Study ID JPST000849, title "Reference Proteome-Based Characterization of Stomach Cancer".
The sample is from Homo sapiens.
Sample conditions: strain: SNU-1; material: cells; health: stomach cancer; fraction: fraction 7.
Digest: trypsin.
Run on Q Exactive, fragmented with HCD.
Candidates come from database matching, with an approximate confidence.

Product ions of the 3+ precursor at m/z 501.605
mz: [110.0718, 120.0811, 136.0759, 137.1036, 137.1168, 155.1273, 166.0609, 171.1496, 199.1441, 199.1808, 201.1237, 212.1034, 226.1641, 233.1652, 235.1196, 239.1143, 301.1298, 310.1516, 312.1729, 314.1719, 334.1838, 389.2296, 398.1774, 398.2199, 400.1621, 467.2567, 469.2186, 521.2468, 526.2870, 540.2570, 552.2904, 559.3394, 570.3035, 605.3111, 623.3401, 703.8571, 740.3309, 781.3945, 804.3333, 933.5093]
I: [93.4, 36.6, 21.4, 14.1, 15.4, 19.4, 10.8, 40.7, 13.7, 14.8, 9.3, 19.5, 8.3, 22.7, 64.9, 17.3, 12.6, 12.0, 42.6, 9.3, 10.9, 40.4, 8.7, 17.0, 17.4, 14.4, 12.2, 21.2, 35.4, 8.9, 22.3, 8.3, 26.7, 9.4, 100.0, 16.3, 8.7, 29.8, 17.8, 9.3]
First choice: LFHTAPNVPHYAK[Label:13C(6)15N(2)] (0.99)
Modifications: a heavy SILAC label on K13
Chemical formula: C65[13C]6H103N17[15N]2O17
Calculated monoisotopic mass: 1501.7921 Da
Share of listed intensity explained: 75%
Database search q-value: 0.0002
Species: Homo sapiens
Order not shown by the fragments: L1-H3, T4-A5
Annotation:
| m/z | ion |
|---|---|
| 623.3401 | y5 |
| 110.0718 | Imm-H |
| 235.1196 | int PH |
| 312.1729 | y5 2+ |
| 389.2296 | y3 |
| 120.0811 | Imm-F |
| 526.2870 | y4 |
| 781.3945 | b7 |
| 570.3035 | b5 |
| 233.1652 | a2 |
| 552.2904 | b5-H2O |
| 136.0759 | Imm-Y |
| 212.1034 | int PN |
| 155.1273 | y1 |
| 239.1143 | int HT |
| 398.2199 | b3 |
| 137.1168 | y1-H2O |
| 467.2567 | y8 2+ |
| 301.1298 | int HY |
| 469.2186 | int PHYA |
| 310.1516 | int HTA |
| 334.1838 | b6 2+ |
| 933.5093 | y8 |
| 226.1641 | y2 |